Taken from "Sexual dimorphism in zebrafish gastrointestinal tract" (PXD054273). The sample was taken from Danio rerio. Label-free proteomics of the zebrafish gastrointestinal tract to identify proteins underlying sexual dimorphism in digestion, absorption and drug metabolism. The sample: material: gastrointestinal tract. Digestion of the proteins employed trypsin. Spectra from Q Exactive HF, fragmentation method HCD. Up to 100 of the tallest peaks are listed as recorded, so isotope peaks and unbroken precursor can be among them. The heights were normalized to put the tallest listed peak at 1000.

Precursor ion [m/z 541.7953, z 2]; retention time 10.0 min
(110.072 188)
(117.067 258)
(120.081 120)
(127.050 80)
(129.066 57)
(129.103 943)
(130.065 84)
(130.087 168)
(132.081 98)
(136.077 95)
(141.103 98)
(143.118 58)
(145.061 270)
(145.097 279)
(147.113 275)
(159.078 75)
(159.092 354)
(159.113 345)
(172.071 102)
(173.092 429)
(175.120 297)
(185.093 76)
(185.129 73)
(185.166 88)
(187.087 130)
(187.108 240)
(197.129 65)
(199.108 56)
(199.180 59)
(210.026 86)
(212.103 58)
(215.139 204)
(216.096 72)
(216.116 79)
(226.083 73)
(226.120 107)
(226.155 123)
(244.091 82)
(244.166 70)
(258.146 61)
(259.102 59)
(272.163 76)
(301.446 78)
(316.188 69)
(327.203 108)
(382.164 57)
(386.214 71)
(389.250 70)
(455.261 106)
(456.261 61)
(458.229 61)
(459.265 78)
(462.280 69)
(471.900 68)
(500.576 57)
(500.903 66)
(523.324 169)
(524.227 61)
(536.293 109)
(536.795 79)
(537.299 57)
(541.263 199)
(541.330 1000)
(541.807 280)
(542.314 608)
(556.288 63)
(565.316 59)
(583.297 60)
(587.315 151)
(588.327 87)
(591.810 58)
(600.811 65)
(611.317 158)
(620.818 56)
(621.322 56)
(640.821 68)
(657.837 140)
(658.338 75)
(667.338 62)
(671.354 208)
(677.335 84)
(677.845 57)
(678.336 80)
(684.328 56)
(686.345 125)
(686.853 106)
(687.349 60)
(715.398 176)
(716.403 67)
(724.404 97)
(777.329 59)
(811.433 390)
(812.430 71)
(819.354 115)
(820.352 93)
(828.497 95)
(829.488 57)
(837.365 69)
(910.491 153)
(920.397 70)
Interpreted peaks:
147.113,y(1)
244.166,y(2)
611.317,y(5)
724.404,y(6)
811.433,y(7)
173.092,b(2)
272.163,b(3)
129.103,y(1)-H2O
130.087,y(1)-NH3
226.155,y(2)-H2O
145.097,a(2)
258.146,internal-AVS
110.072,imm(H)
812.430,y(7) M+1
What it could be:
1. TAVSITEHPK (prob. 99%)
Mods: none; Theoretical neutral mass: 1081.5768 Da; Precursor error: -0.7 ppm; Explained intensity: 24%; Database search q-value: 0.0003; Neutral mass: 1081.576 Da